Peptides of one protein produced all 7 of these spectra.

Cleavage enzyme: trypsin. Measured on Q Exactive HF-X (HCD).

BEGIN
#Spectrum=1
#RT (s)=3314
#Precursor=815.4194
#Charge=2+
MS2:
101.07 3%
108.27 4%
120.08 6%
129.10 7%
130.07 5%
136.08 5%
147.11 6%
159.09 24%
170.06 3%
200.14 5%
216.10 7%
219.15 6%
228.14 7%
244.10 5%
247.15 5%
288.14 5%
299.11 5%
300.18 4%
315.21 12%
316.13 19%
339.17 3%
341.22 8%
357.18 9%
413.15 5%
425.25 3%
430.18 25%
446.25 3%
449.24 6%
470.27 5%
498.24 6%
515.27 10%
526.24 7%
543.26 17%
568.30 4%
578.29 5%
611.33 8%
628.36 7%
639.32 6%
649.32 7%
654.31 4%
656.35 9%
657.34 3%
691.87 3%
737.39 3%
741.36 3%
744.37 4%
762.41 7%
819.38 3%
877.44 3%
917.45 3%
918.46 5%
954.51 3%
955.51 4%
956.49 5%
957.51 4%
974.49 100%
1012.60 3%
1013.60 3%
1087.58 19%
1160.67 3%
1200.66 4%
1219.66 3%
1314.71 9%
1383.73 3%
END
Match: WENLLPDIAEQSSK
Certainty: high, 99%
Matched peaks:
* 147.11 = y1
* 449.24 = y4
* 578.29 = y5
* 649.32 = y6
* 762.41 = y7
* 877.44 = y8
* 974.49 = y9
* 1087.58 = y10
* 1200.66 = y11
* 1314.71 = y12
* 316.13 = b2
* 430.18 = b3
* 543.26 = b4
* 656.35 = b5
* 129.10 = y1-H2O
* 956.49 = y9-H2O
* 413.15 = b3-NH3
* 526.24 = b4-NH3
* 639.32 = b5-NH3
* 288.14 = a2
* 515.27 = a4
* 628.36 = a5
* 200.14 = int NL-CO
* 228.14 = int NL
* 244.10 = int EN
* 339.17 = int ENL-H2O
* 341.22 = int NLL
* 357.18 = int ENL
* 470.27 = int ENLL
* 101.07 = imm. Q
* 159.09 = imm. W

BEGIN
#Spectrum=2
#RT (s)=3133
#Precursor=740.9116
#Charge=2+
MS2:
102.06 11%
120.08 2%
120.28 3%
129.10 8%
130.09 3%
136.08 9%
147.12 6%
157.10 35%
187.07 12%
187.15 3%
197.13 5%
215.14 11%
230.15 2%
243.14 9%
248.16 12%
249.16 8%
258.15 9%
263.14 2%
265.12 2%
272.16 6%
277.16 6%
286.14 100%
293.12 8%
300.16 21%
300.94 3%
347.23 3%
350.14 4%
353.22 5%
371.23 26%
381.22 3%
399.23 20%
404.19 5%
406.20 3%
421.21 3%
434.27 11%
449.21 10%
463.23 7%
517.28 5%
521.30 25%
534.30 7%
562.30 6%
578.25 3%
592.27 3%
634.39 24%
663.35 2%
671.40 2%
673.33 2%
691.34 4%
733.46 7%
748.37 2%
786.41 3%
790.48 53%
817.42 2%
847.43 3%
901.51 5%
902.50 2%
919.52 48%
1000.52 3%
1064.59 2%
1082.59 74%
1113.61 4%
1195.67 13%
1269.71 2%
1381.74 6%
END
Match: VGEIYEGVISSVTK
Certainty: high, 99%
Matched peaks:
* 147.12 = y1
* 248.16 = y2
* 347.23 = y3
* 434.27 = y4
* 521.30 = y5
* 634.39 = y6
* 733.46 = y7
* 790.48 = y8
* 919.52 = y9
* 1082.59 = y10
* 1195.67 = y11
* 1381.74 = y13
* 157.10 = b2
* 286.14 = b3
* 399.23 = b4
* 562.30 = b5
* 691.34 = b6
* 748.37 = b7
* 847.43 = b8
* 130.09 = y1-NH3
* 230.15 = y2-H2O
* 901.51 = y9-H2O
* 1064.59 = y10-H2O
* 381.22 = b4-H2O
* 673.33 = b6-H2O
* 129.10 = a2
* 258.15 = a3
* 371.23 = a4
* 534.30 = a5
* 663.35 = a6
* 187.07 = int GE
* 215.14 = int EI-CO
* 243.14 = int EI
* 249.16 = int IY-CO
* 265.12 = int YE-CO
* 277.16 = int IY
* 293.12 = int YE
* 300.16 = int GEI
* 350.14 = int YEG
* 406.20 = int EIY
* 449.21 = int YEGV
* 463.23 = int GEIY
* 102.06 = imm. E
* 136.08 = imm. Y

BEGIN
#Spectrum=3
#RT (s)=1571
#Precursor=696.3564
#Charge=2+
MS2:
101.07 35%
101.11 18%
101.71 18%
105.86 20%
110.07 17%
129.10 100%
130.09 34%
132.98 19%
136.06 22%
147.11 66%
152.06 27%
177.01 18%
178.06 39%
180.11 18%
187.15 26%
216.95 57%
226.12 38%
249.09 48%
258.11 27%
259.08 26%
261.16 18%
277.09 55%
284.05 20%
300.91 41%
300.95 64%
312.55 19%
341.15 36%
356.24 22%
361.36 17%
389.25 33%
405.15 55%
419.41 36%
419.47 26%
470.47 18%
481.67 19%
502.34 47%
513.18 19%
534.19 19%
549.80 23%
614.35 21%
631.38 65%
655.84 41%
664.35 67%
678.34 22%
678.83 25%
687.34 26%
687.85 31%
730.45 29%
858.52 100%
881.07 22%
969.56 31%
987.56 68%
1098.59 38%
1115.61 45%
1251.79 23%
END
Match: M[Oxidation]EQEGAVELNKK
Certainty: high, 99%
Matched peaks:
* 147.11 = y1
* 389.25 = y3
* 502.34 = y4
* 631.38 = y5
* 730.45 = y6
* 858.52 = y8
* 987.56 = y9
* 1115.61 = y10
* 277.09 = b2
* 405.15 = b3
* 534.19 = b4
* 129.10 = y1-H2O
* 130.09 = y1-NH3
* 614.35 = y5-NH3
* 969.56 = y9-H2O
* 1098.59 = y10-NH3
* 549.80 = y10-NH3^2
* 259.08 = b2-H2O
* 341.15 = b3-CH4SO
* 249.09 = a2
* 664.35 = precursor-CH4SO^2
* 687.34 = precursor-H2O^2
* 687.85 = precursor-NH3^2
* 258.11 = int EQ
* 101.07 = imm. Q
* 101.11 = imm. K

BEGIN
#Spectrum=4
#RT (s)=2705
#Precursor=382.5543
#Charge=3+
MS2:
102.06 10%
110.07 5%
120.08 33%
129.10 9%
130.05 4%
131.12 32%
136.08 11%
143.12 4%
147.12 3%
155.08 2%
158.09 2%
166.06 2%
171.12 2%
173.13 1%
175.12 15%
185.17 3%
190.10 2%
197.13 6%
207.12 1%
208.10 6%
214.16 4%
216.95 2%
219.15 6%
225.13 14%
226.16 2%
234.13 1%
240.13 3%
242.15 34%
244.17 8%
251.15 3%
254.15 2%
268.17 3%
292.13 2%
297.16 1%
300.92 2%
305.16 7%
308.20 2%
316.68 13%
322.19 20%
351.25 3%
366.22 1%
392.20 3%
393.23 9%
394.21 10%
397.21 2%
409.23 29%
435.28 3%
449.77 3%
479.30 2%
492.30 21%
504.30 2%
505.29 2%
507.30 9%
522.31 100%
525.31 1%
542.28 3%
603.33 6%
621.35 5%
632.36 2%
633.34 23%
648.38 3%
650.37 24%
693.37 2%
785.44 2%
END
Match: EKPGLEGIFR
Certainty: high, 99%
Matched peaks:
* 175.12 = y1
* 322.19 = y2
* 435.28 = y3
* 492.30 = y4
* 621.35 = y5
* 525.31 = b5
* 158.09 = y1-NH3
* 305.16 = y2-NH3
* 603.33 = y5-H2O
* 394.21 = b4-H2O
* 507.30 = b5-H2O
* 254.15 = b5-H2O^2
* 693.37 = b7-H2O
* 102.06 = a1
* 268.17 = int PGL
* 397.21 = int PGLE
* 120.08 = imm. F

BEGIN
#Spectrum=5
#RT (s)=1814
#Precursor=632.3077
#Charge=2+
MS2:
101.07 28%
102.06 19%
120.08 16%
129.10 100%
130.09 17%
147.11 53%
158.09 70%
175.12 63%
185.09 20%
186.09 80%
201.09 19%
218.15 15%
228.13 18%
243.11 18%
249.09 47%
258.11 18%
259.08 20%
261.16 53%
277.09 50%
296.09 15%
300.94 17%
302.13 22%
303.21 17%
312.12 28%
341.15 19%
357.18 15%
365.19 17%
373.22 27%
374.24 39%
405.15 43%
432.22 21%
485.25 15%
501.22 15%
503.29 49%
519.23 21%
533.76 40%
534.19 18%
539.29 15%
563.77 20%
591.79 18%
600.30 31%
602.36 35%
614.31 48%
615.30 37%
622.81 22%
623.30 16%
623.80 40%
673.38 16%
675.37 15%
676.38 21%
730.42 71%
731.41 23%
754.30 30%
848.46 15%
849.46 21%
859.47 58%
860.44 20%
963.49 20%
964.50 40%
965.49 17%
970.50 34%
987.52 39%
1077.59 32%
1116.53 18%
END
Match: M[Oxidation]EQEGAVELNK
Certainty: high, 99%
Matched peaks:
* 147.11 = y1
* 261.16 = y2
* 374.24 = y3
* 503.29 = y4
* 602.36 = y5
* 673.38 = y6
* 730.42 = y7
* 859.47 = y8
* 987.52 = y9
* 277.09 = b2
* 405.15 = b3
* 534.19 = b4
* 129.10 = y1-H2O
* 130.09 = y1-NH3
* 970.50 = y9-NH3
* 485.25 = y9-H2O^2
* 259.08 = b2-H2O
* 249.09 = a2
* 623.30 = precursor-H2O^2
* 623.80 = precursor-NH3^2
* 228.13 = int GAV
* 258.11 = int EGA
* 357.18 = int ELN
* 101.07 = imm. Q
* 102.06 = imm. E

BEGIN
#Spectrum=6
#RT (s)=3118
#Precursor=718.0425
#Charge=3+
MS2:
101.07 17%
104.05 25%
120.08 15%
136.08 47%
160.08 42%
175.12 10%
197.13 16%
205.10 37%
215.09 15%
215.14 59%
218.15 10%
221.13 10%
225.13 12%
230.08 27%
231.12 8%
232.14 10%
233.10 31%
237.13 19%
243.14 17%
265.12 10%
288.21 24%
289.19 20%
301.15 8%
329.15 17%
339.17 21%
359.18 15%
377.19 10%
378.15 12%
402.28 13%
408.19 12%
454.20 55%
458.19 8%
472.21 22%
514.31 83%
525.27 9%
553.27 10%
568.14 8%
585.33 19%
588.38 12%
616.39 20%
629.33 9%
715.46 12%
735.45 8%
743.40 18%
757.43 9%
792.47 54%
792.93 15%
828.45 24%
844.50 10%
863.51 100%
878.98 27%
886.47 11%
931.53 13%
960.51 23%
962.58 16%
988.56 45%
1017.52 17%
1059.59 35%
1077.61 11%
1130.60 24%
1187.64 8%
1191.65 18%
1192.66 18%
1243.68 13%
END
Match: MTYTAVNQILMEKDPEIR
Certainty: high, 99%
Matched peaks:
* 175.12 = y1
* 288.21 = y2
* 514.31 = y4
* 629.33 = y5
* 757.43 = y6
* 886.47 = y7
* 1017.52 = y8
* 1130.60 = y9
* 743.40 = y12^2
* 792.93 = y13^2
* 828.45 = y14^2
* 878.98 = y15^2
* 960.51 = y16^2
* 233.10 = b2
* 215.09 = b2-H2O
* 378.15 = b3-H2O
* 205.10 = a2
* 101.07 = imm. Q
* 104.05 = imm. M
* 136.08 = imm. Y
Probably mixed in: EINDVAGFSVIAAK (2+, m/z 717.40): y2 218.15, b2 243.14, y3 289.19, y4 402.28, b4 472.21, y6 588.38, y7 735.45, y8 792.47, y9 863.51, y10 962.58, y11 1077.61, y12 1191.65

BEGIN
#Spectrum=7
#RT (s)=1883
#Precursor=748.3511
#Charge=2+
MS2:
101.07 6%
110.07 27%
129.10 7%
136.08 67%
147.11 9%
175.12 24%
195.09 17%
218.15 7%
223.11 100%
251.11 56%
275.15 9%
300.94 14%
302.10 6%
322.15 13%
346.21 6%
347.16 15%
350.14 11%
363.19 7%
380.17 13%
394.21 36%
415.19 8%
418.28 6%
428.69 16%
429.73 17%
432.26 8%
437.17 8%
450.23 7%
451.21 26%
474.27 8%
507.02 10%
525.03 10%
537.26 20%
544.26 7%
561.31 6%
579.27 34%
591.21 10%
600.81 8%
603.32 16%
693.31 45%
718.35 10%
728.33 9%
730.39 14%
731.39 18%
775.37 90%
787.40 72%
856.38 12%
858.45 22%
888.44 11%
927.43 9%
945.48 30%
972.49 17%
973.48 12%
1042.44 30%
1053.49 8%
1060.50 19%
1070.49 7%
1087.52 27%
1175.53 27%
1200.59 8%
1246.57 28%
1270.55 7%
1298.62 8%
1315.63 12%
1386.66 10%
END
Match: SYADNGIGDEQQAK
Certainty: fairly high, 90%
Matched peaks:
* 147.11 = y1
* 218.15 = y2
* 346.21 = y3
* 474.27 = y4
* 603.32 = y5
* 775.37 = y7
* 945.48 = y9
* 251.11 = b2
* 322.15 = b3
* 437.17 = b4
* 129.10 = y1-H2O
* 591.21 = b6-NH3
* 223.11 = a2
* 302.10 = int GDE
* 350.14 = int YAD
* 415.19 = int IGDE
* 101.07 = imm. Q
* 136.08 = imm. Y

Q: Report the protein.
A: Ribonuclease R (rnr, A0A5F0MHQ2, Carnobacterium divergens).

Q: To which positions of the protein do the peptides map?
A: MEQEGAVELNK (50-60), MEQEGAVELNKK (50-61), EKPGLEGIFR (69-78), MTYTAVNQILMEKDPEIR (382-399), SYADNGIGDEQQAK (587-600), WENLLPDIAEQSSK (601-614), VGEIYEGVISSVTK (639-652).

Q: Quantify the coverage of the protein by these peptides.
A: Covered: 82 of 804 residues = 10%.